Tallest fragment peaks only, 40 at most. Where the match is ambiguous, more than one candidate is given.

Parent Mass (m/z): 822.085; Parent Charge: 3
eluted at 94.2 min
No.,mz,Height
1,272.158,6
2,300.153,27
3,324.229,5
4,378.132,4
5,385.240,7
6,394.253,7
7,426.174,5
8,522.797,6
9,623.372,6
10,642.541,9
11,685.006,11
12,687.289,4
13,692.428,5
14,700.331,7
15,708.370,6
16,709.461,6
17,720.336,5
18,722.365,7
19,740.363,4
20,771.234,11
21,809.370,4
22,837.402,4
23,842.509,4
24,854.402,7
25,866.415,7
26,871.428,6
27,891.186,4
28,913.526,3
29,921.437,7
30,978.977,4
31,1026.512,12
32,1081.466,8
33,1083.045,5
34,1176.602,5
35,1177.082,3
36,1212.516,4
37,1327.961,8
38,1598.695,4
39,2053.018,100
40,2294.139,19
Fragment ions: y5 708.370, y6 +E 837.402, y8 +DE 1081.466, y10^2+ +YE 687.289, y14^2+ 921.437, y16^2+ +PI 1026.512, y17^2+ +I 1083.045, y17^3+ 722.365, y18 +E 2294.139, b3 +IGE 300.153, b6 +IPI 623.372, y12-NH3 1598.695, a3 272.158
Assignment: IGEIPIIIELYEDEEEEKFR
Match probability: 90%
Explained intensity: 31%
Backbone bonds with an ion: 8 of 19
Measured neutral mass: 2463.233 Da
Stretches of unproven order: I1-G2, P5-I6, I7-L10, Y11-E12, D13-E14, E16-R20

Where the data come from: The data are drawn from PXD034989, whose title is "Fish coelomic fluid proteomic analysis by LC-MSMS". The peptides come from proteins digested with trypsin. MS instrument: timsTOF Pro.